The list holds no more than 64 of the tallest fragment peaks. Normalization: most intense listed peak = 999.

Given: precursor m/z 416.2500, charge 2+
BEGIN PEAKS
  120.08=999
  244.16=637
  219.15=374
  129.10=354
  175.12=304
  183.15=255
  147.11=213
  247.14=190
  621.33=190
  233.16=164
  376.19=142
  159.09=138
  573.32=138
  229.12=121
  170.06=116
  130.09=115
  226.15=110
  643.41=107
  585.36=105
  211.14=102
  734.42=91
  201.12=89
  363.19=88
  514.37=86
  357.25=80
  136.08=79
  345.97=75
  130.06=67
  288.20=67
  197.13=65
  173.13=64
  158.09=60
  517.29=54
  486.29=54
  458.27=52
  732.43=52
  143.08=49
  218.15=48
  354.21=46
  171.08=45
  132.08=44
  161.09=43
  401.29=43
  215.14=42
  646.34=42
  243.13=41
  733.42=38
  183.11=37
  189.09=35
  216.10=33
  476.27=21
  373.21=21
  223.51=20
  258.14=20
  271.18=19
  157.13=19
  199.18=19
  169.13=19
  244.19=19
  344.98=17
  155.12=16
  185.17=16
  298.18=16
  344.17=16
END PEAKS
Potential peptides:
* VFVEIPK, probability 99%
Chemical formula: C41H66N8O10; Monoisotopic mass: 830.4902 Da; Cleavages seen: 6 of 6; Protein: GDNF-inducible zinc finger protein 1 (Gzf1, Q4VBD9); Neutral mass: 830.485 Da
Annotation: immonium F = 120.08; y2 = 244.16; a2 = 219.15; y1-H2O = 129.10; internal IP-CO = 183.15; y1 = 147.11; b2 = 247.14; internal FVE = 376.19; internal VE = 229.12; y1-NH3 = 130.09; y2-H2O = 226.15; y5 = 585.36; internal IP = 211.14; internal VE-CO = 201.12; y3 = 357.25; y4 = 486.29; y6 = 732.43; internal EI-CO = 215.14; internal EI = 243.13

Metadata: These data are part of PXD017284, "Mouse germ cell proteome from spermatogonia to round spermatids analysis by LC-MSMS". Sample source (organism): Mus musculus. Experimental condition: material: male germ cells; fraction: fraction 3. Protease for the digest: trypsin. How were the spectra acquired? On Q Exactive HF, using HCD.